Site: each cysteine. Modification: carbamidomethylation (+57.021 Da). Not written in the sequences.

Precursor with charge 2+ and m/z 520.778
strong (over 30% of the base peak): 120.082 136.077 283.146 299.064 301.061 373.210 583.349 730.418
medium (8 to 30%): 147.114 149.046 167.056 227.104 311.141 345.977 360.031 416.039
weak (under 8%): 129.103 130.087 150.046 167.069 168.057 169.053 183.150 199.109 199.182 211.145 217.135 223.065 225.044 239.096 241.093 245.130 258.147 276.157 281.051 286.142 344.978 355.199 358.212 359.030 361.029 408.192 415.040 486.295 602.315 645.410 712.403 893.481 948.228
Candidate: FYFPIPEK - 99%
Calculated monoisotopic mass: 1039.5379 Da | Cleavages seen: 7 of 7 | Source protein: CMP-N-acetylneuraminate-beta-galactosamide-alpha-2,3-sialyltransferase 4 (ST3GAL4, Q11206) | Position in protein: 35-42 | Taxon: Homo sapiens | Observed mass: 1039.541 Da
Assigned peaks:
120.082 → F immonium
129.103 → y1-18
130.087 → y1-17
136.077 → Y immonium
147.114 → y1
183.150 → internal-PI-28
199.109 → internal-PE-28
211.145 → internal-PI
217.135 → internal-FP-28
227.104 → internal-PE
245.130 → internal-FP
258.147 → y2-18
276.157 → y2
283.146 → a2
311.141 → b2
355.199 → y3-18
358.212 → internal-FPI
373.210 → y3
408.192 → internal-YFP
486.295 → y4
583.349 → y5
712.403 → y6-18
730.418 → y6
893.481 → y7

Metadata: The sample analysed here came from Homo sapiens. For these spectra the fragmentation method was HCD.